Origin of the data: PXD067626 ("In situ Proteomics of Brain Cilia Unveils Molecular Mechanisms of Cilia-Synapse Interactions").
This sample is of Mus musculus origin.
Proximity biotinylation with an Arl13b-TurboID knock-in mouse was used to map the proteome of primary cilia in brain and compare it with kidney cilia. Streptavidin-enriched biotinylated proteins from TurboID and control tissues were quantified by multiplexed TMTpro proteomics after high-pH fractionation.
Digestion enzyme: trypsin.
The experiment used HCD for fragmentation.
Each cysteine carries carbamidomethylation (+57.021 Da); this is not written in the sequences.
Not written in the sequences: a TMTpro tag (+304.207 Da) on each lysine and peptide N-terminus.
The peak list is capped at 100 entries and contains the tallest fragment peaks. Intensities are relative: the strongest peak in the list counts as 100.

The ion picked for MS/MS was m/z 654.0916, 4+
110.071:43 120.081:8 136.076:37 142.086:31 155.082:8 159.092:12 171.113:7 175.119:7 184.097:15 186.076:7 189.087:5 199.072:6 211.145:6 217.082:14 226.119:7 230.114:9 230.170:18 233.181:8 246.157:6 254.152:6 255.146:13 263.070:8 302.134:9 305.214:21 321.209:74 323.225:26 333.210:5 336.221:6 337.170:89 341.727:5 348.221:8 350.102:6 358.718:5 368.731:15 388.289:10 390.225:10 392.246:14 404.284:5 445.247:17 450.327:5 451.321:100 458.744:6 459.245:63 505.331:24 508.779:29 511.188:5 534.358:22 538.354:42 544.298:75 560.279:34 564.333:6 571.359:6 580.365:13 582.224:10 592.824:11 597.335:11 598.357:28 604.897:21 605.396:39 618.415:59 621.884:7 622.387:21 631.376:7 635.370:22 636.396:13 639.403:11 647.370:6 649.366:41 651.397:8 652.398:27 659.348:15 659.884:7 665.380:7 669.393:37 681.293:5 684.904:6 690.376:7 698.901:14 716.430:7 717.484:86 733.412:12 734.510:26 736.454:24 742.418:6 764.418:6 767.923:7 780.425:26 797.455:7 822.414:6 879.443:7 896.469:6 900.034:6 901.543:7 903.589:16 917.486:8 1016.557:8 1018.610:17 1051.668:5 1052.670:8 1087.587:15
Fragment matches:
451.321 y1 +K
538.354 y2 +S
652.398 y3 +N
896.469 y5 +DE
780.425 b4
917.486 b5 +H
459.245 b5++
1016.557 b6 +V
508.779 b6++
1087.587 b7 +A
544.298 b7++
592.824 b8++ +P
649.366 b9++ +L
698.901 b10++ +V
742.418 b11++ +S
635.370 y3-NH3
764.418 y4-NH3
879.443 y5-NH3
733.412 b11-H2O++
350.102 int SM[+15.9949]D
110.071 immonium H
120.081 immonium F
305.214 cleaved tag
Sequence: FAQEHVAPLVSSM[+15.9949]DENSK
Conf.: 99%
Cleavages seen: 12 of 17
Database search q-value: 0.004
Source protein: Short/branched chain specific acyl-CoA dehydrogenase, mitochondrial (Acadsb, Q9DBL1)
Location: 71-88